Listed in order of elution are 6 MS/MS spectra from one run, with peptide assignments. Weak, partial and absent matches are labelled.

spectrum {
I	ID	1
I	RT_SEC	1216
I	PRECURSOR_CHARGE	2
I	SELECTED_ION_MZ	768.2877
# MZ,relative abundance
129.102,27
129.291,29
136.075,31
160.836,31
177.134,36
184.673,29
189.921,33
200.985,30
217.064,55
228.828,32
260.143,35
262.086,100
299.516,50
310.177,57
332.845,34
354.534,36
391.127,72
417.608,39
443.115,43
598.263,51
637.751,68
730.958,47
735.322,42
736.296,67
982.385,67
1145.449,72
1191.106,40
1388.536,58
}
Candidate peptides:
#1 M(+15.99)NEYC(+57.02)SHC(+71.04)NYK	medium, 75%
#2 something unlisted	very low, 25%
Peak identities: {"310.177": "y2", "598.263": "y4", "735.322": "y5", "982.385": "y7", "1145.449": "y8", "637.751": "y9^2", "1388.536": "y10", "262.086": "b2", "391.127": "b3", "129.102": "y1-H2O", "136.075": "imm(Y)"}

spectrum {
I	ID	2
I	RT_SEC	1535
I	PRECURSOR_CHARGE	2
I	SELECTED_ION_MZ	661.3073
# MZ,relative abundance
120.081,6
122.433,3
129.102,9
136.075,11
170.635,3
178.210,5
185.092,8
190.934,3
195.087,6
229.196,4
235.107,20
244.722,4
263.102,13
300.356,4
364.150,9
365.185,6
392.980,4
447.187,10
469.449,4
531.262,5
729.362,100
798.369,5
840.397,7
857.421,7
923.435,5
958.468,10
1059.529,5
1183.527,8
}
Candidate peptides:
#1 DFTTQPTGNAGGR	fairly high, 90%
Chemical formula: C54H84N18O21
Share of listed intensity explained: 68%
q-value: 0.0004
Peak identities: {"531.262": "y6", "729.362": "y8", "365.185": "y8^2", "857.421": "y9", "958.468": "y10", "263.102": "b2", "364.150": "b3", "840.397": "y9-NH3", "447.187": "b4-H2O", "235.107": "a2", "120.081": "imm(F)"}

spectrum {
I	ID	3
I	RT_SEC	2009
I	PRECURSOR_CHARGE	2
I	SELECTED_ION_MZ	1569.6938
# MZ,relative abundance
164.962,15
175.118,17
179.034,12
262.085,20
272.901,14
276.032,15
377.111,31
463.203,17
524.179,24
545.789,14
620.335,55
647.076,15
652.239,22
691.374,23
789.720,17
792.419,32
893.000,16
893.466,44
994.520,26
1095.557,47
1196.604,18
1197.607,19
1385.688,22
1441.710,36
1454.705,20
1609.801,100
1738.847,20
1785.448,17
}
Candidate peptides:
#1 NM(+15.99)DFQATNSFNDQPAGSTTTTTTASGTTVR	fairly high, 90%
Chemical formula: C127H200N38O53S
Share of listed intensity explained: 71%
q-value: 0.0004
Peak identities: {"175.118": "y1", "620.335": "y6", "691.374": "y7", "792.419": "y8", "893.466": "y9", "994.520": "y10", "1095.557": "y11", "1196.604": "y12", "1441.710": "y15", "1609.801": "y17", "262.085": "b2", "377.111": "b3", "524.179": "b4", "652.239": "b5", "1197.607": "y12 isotope"}

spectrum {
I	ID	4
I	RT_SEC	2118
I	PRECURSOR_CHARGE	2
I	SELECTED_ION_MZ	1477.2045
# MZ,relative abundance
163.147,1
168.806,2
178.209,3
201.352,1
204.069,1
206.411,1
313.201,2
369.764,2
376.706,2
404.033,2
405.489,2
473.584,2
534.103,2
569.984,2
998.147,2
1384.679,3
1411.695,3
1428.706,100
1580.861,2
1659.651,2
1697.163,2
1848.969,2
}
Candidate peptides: no confident match

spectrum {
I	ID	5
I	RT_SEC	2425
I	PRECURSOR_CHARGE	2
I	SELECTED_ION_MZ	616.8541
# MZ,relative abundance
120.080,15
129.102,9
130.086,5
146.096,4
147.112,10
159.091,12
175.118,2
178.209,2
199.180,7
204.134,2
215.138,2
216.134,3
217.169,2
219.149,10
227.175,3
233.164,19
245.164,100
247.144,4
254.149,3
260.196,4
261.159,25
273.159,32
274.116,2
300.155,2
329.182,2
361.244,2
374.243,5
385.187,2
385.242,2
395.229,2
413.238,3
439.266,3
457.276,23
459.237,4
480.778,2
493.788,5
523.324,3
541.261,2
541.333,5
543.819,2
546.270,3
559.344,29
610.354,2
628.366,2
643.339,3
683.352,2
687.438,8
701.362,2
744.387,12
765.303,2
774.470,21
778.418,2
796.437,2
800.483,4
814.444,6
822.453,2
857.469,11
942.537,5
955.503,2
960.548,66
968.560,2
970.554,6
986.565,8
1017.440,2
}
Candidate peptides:
#1 (+26.02)-FVWSKPTTIK	medium, 75%
#2 something unlisted	very low, 25%
Peak identities: {"147.112": "y1", "260.196": "y2", "361.244": "y3", "559.344": "y5", "687.438": "y6", "774.470": "y7", "960.548": "y8", "480.778": "y8^2", "273.159": "b2", "459.237": "b3", "546.270": "b4", "129.102": "y1-H2O", "130.086": "y1-NH3", "541.333": "y5-H2O", "942.537": "y8-H2O", "955.503": "b8-H2O", "146.096": "a1", "245.164": "a2", "215.138": "internal TI", "216.134": "internal SK", "274.116": "internal WS", "300.155": "internal PTT", "413.238": "internal PTTI", "120.080": "imm(F)", "159.091": "imm(W)"}

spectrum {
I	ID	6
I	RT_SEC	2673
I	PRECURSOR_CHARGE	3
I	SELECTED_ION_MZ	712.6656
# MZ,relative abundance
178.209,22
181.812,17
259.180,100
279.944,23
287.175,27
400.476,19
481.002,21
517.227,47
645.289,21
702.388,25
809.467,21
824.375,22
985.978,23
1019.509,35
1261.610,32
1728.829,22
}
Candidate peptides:
#1 (+26.02)-IFDDAGTENQDTTAHSFLK	low, 40%
#2 something unlisted	low, 60%
Peak identities: {"702.388": "y6", "1019.509": "y9", "1261.610": "y11", "287.175": "b2", "517.227": "b4", "645.289": "b6", "259.180": "a2"}

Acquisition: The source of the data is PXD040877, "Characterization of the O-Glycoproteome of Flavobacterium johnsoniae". The sample originates from Flavobacterium johnsoniae UW101. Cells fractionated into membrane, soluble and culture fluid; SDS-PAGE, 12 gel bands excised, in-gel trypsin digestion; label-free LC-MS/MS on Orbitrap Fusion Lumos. Enzyme: trypsin. Mass spectrometer used: Orbitrap Fusion Lumos.